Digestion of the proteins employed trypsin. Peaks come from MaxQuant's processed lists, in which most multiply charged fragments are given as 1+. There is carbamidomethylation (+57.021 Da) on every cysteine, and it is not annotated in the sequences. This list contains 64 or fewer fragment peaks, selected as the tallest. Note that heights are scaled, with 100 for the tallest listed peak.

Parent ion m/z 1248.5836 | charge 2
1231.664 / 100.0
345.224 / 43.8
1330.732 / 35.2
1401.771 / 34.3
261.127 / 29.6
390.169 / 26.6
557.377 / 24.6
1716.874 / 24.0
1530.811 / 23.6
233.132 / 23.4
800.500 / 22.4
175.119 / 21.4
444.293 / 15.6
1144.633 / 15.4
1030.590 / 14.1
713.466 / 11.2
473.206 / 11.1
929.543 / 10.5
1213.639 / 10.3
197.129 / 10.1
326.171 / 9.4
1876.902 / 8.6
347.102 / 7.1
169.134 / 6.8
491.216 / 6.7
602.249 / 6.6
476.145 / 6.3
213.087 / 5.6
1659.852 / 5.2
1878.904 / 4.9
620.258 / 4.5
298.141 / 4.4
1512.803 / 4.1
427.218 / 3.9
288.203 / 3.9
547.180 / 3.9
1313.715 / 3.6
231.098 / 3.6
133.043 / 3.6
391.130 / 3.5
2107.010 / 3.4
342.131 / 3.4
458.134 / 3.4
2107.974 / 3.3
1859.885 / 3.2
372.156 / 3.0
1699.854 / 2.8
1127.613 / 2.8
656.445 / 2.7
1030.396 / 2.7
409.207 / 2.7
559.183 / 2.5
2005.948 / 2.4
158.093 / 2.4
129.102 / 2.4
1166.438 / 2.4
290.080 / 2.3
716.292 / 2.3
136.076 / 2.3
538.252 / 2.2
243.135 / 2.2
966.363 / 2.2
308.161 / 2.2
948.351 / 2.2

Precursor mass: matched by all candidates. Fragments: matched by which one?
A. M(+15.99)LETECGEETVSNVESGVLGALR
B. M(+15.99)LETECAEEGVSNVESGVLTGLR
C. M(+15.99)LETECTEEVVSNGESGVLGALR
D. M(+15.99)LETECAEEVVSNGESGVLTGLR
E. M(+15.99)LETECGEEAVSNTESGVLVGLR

E

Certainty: 0.99
Peak labels:
* 133.04 = Imm-C(cam)
* 158.09 = y1-NH3
* 175.12 = y1
* 197.13 = b2-CH4SO
* 213.09 = int ET-H2O
* 231.10 = int ET
* 233.13 = a2
* 243.14 = int LE
* 261.13 = b2
* 288.20 = y2
* 290.08 = int EC
* 326.17 = b3-CH4SO
* 345.22 = y3
* 347.10 = int ECG
* 372.16 = b3-H2O
* 390.17 = b3
* 391.13 = int TEC
* 427.22 = b4-CH4SO
* 444.29 = y4
* 473.21 = b4-H2O
* 476.15 = int ECGE
* 491.22 = b4
* 557.38 = y5
* 602.25 = b5-H2O
* 620.26 = b5
* 656.45 = y6
* 713.47 = y7
* 716.29 = b6-CH4SO
* 800.50 = y8
* 929.54 = y9
* 948.35 = b8-H2O
* 966.36 = b8
* 1030.59 = y10
* 1127.61 = y11-NH3
* 1144.63 = y11
* 1166.44 = b10
* 1231.66 = y12
* 1313.72 = y13-NH3
* 1330.73 = y13
* 1401.77 = y14
* 1512.80 = y15-H2O
* 1530.81 = y15
* 1659.85 = y16
* 1699.85 = y17-NH3
* 1716.87 = y17
* 1859.89 = y18-NH3
* 1876.90 = y18
* 2005.95 = y19
* 2107.01 = y20